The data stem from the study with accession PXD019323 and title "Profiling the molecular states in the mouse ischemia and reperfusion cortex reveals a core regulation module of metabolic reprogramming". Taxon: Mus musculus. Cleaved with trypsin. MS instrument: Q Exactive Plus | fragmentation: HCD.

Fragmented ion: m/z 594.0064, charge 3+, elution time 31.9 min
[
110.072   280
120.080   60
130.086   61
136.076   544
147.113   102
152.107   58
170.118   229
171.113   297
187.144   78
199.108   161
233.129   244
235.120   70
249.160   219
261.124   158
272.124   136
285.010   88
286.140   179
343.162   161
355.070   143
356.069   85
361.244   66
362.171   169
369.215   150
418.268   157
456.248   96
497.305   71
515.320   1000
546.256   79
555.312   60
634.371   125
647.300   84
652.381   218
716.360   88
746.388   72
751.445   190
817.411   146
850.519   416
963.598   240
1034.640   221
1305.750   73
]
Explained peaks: 110.07 = immonium H, 130.09 = y1-NH3, 136.08 = immonium Y, 147.11 = y1, 171.11 = a2, 199.11 = b2, 233.13 = internal PY-CO, 235.12 = internal HP, 261.12 = internal PY, 272.12 = internal GDV, 286.14 = internal LGD, 343.16 = internal GDVA, 361.24 = y2, 362.17 = b3, 369.22 = internal PGK[+86.0368], 418.27 = y3, 497.31 = y4-H2O, 515.32 = y4, 546.26 = internal PYLGD, 647.30 = b6, 652.38 = y5, 751.45 = y6, 817.41 = b8, 850.52 = y7, 963.60 = y8, 1034.64 = y9, 1305.75 = y12
Top candidate: TPYLGDVAIVVHPGK[+86.0368]K
Estimated probability: 90%
Other possibilities: -
Modifications: hydroxyisobutyrylation on K15
Formula: C83H134N20O23
Precursor mass error: +2.4 ppm
Bond coverage: 13 of 15
Protein's organism: Mus musculus